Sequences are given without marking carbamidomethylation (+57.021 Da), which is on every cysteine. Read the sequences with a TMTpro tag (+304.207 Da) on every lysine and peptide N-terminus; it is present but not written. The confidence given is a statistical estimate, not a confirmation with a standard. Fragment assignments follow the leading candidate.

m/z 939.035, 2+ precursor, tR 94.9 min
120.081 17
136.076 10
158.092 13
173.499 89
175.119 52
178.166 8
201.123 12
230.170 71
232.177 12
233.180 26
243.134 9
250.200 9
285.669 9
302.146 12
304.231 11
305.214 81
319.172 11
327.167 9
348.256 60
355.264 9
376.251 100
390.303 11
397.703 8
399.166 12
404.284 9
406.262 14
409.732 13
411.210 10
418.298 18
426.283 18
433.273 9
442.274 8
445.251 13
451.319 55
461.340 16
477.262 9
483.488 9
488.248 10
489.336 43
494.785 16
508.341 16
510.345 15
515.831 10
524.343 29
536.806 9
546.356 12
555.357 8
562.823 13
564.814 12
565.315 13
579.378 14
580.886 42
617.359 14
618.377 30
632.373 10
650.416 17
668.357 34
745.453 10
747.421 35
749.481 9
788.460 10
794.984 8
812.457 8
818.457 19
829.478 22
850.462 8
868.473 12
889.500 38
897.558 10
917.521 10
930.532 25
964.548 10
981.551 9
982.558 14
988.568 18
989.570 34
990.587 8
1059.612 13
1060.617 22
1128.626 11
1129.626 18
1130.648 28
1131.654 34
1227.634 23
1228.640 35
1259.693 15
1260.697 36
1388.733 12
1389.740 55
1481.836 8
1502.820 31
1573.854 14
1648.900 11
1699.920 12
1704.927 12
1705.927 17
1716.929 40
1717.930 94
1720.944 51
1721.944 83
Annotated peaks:
158.092	y(1)-NH3
175.119	y(1)
302.146	y(3)-NH3
305.214	intact tag
319.172	y(3)
348.256	a(1)
376.251	b(1)
461.340	a(2)
489.336	b(2)
618.377	b(3)
632.373	y(6)
747.421	b(4)
788.460	y(8)
818.457	b(5)
889.500	b(6)
930.532	parent-NH3++
988.568	b(7)
1059.612	y(11)
1128.626	b(9)-H2O
1130.648	y(12)
1131.654	y(12) isotope
1259.693	y(13)
1388.733	y(14)
First choice: ALEEAAVTGVLSLSGR
Confidence: 99%
Mods: only the fixed ones | Elemental formula: C75[13C]7H142N20[15N]2O27 | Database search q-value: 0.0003 | Neutral mass: 1876.055 Da | Stretches of unproven order: G9-V10, L11-L13, S14-G15

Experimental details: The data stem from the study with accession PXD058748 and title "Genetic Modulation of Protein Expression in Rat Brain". The specimen is from Rattus norvegicus. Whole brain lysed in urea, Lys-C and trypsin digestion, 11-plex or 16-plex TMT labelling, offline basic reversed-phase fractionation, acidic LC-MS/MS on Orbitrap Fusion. Conditions of this sample: material: whole brain. Enzymatic digestion was performed using trypsin. Run on Orbitrap Fusion, fragmented with HCD.